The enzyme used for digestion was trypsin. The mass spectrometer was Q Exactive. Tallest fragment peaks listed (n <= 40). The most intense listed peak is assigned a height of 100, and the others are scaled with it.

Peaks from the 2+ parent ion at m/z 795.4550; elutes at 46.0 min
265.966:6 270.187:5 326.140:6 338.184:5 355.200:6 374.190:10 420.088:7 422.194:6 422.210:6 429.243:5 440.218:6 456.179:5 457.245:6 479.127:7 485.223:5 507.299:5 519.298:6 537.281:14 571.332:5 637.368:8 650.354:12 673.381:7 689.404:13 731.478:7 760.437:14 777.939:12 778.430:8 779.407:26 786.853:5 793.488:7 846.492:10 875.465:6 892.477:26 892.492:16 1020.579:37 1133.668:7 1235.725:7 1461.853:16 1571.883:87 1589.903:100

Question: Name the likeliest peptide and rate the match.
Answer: QVAGTLKLELAQYR
Certainty: 99%

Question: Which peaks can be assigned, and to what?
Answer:
y2: 338.184
b5-NH3: 440.218
b5: 457.245
y4: 537.281
y11-H2O^2+: 637.368
y5: 650.354
y12-NH3^2+: 673.381
y6: 779.407
b8-H2O: 793.488
y7-NH3: 875.465
y7: 892.492
y8: 1020.579
y9: 1133.668
y13: 1461.853
precursor: 1589.903

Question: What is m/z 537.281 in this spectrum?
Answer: For m/z 537.281, the assignment is y4: the last 4 residues (AQYR), charge 1+.

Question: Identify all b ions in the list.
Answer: b5.

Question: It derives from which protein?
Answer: ATP synthase subunit alpha (atpA, Q96550), residues 448 to 461.